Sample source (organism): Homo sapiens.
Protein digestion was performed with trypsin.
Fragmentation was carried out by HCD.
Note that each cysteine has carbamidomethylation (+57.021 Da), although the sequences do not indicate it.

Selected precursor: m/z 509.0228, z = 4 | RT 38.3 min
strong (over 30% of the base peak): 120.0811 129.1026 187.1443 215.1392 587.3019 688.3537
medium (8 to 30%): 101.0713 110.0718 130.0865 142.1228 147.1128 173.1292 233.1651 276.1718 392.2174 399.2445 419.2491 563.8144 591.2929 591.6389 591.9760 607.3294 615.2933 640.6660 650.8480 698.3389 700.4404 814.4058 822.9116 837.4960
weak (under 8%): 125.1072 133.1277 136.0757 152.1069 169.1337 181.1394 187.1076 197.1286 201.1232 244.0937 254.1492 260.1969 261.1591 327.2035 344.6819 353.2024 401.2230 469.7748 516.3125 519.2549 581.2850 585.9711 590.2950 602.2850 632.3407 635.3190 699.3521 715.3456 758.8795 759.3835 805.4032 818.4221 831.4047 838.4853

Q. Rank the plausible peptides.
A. LFKQDTSSSTTHLAQQLK
How sure: 99%

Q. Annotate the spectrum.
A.
101.07  imm. Q
110.07  imm. H
120.08  imm. F
129.10  y(1)-H2O
130.09  y(1)-NH3
147.11  y(1)
233.17  a(2)
260.20  y(2)
261.16  b(2)
419.25  y(7)²⁺
469.77  y(8)²⁺
516.31  y(4)
519.25  internal-FKQD
563.81  y(10)²⁺
591.64  y(16)³⁺
591.98  y(16)³⁺ M+1
607.33  y(11)²⁺
632.34  b(5)
640.67  y(17)³⁺
650.85  y(12)²⁺
700.44  y(6)
715.35  b(13)-NH3²⁺
758.88  y(14)²⁺
759.38  b(14)²⁺
814.41  b(15)-H2O²⁺
822.91  y(15)²⁺
837.50  y(7)

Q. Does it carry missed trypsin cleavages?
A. 1 altogether: after K3.

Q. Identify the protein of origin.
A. Anillin (ANLN, Q9NQW6), residues 411 to 428.

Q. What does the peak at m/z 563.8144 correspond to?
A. mz=563.8144; ion=y(10)²⁺; description=the last 10 residues (STTHLAQQLK), charge 2+

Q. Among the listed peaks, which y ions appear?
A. y1, y2, y4, y6, y7, y8, y10, y11, y12, y14, y15, y16 and y17.